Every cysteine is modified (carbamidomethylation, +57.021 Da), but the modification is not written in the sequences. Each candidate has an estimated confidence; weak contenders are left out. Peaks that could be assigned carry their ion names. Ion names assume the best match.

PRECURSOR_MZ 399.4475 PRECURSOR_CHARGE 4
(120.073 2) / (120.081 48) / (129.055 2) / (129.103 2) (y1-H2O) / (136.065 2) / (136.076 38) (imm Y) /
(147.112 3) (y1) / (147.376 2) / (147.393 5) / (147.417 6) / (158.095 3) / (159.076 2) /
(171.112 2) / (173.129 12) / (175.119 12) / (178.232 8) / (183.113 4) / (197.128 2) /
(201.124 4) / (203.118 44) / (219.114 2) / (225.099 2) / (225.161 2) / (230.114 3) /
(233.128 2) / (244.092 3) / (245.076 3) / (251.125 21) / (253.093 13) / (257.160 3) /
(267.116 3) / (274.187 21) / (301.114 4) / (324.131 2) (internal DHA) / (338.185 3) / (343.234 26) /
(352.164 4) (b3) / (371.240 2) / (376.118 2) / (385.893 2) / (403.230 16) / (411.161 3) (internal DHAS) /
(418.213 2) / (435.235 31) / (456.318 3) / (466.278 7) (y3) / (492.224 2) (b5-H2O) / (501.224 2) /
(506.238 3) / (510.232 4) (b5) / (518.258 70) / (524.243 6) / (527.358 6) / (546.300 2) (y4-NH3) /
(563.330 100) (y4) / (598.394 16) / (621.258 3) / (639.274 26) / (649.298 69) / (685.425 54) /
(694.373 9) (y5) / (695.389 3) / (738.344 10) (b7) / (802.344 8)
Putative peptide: VDHASLDYMPYRK (confidence 0.99)
Modifications: none; Chemical formula: C71H107N19O21S; Calculated mass: 1593.7610 Da; Intensity explained: 24%; Bonds covered: 7 of 12; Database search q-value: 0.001; Protein match: Probable ATP-dependent RNA helicase DDX46 (LOC113507674, A0A7E5WZR3); Position in protein: 317-329; Protein's organism: Trichoplusia ni; Measured neutral mass: 1593.761 Da

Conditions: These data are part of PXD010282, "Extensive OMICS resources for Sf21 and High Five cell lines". Species in the dataset: Spodoptera frugiperda and Trichoplusia ni. Recorded for this sample: strain: High Five; material: cells; extract: tryptic peptides, high pH reversed-phase prefractionated; method: MaxQuant Andromeda peak list, HCD FTMS. Proteolysis was carried out with trypsin. Peaks come from MaxQuant's processed lists, in which most multiply charged fragments are given as 1+.